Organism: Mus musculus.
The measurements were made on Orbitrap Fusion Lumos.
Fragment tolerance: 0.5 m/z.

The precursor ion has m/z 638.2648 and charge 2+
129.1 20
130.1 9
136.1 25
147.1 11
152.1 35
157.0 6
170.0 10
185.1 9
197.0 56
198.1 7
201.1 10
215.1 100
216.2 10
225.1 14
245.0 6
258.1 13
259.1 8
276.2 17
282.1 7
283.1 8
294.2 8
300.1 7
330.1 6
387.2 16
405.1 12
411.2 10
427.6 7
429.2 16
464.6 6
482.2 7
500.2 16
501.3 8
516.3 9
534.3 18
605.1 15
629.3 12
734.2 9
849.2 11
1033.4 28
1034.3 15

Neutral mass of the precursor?
1274.515 Da, which is the difference m/z − 1.00728 multiplied by 2.

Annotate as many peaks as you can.
| m/z | ion |
|---|---|
| 197.0 | a2 |
| 1033.4 | y9-H2O |
| 129.1 | y1-H2O |
| 534.3 | y4 |
| 276.2 | y2 |
| 387.2 | y3-H2O |
| 605.1 | y5 |
| 225.1 | b2 |
| 258.1 | y2-H2O |
| 629.3 | prec-H2O 2+ |
| 405.1 | y3 |
| 147.1 | y1 |
| 849.2 | y7 |
| 516.3 | y4-H2O |
| 734.2 | y6 |

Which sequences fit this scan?
[-18.0106]-EISDDEAEEEK
Match confidence: 99%

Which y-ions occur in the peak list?
y1, y2, y3, y4, y5, y6 and y7.

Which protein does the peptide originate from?
Heat shock protein HSP 90-beta (Hsp90ab1, P11499), residues 224 to 234.